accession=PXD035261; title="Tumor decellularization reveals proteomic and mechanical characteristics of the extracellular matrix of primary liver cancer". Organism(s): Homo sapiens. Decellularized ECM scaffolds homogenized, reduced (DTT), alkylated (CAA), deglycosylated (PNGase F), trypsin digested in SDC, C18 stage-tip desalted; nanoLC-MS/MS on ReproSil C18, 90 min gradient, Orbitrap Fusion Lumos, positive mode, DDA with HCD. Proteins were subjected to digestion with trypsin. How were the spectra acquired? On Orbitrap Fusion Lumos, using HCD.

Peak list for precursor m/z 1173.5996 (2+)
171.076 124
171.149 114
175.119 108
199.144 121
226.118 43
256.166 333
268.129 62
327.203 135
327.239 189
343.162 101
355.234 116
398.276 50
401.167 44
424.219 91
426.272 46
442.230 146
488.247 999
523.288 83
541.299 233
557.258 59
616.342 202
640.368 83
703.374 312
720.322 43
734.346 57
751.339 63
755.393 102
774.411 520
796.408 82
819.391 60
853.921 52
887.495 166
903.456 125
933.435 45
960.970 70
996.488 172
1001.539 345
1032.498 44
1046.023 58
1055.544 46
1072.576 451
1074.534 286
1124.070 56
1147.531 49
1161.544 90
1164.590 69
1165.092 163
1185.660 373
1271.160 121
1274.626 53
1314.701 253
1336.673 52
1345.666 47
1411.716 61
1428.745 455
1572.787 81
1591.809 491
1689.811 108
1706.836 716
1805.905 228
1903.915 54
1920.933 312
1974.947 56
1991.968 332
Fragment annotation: 175.119 (y1 +R), 488.247 (y4 +PSE), 616.342 (y5 +K), 703.374 (y6 +S), 774.411 (y7 +A), 887.495 (y8 +I), 1001.539 (y9 +N), 1072.576 (y10 +A), 1185.660 (y11 +L), 1314.701 (y12 +E), 1428.745 (y13 +N), 1591.809 (y14 +Y), 796.408 (y14(2+)), 1706.836 (y15 +D), 853.921 (y15(2+)), 1805.905 (y16 +V), 903.456 (y16(2+)), 1920.933 (y17 +D), 960.970 (y17(2+)), 1991.968 (y18 +A), 996.488 (y18(2+)), 1046.023 (y19(2+) +V), 1074.534 (y20(2+) +G), 1124.070 (y21(2+) +V), 199.144 (b2 +VV), 256.166 (b3 +G), 355.234 (b4 +V), 426.272 (b5 +A), 541.299 (b6 +D), 640.368 (b7 +V), 755.393 (b8 +D), 1032.498 (b10 +YN), 1161.544 (b11 +E), 1274.626 (b12 +L), 1345.666 (b13 +A), 1572.787 (b15 +NI), 1055.544 (y10-NH3), 1411.716 (y13-NH3), 1689.811 (y15-NH3), 1903.915 (y17-NH3), 1974.947 (y18-NH3), 523.288 (b6-H2O), 171.149 (a2), 327.239 (a4), 398.276 (a5), 1164.590 (precursor-H2O(2+)), 1165.092 (precursor-NH3(2+)), 327.203 (internal-VGVA), 343.162 (internal-GVAD), 401.167 (internal-ADVD), 442.230 (internal-KPSE)
Peptide candidates:
1. VVGVADVDYNELANIASKPSER (99%)
PTMs: none
Molecular formula: C101H164N28O36
Share of listed intensity explained: 92%
Protein: Collagen alpha-1(XII) chain (COL12A1, Q99715)
Residues: 2457-2478
Taxon: Homo sapiens
Observed mass: 2345.185 Da
Specificity: one end was not made by the enzyme
Residues the ladder does not order: P19-E21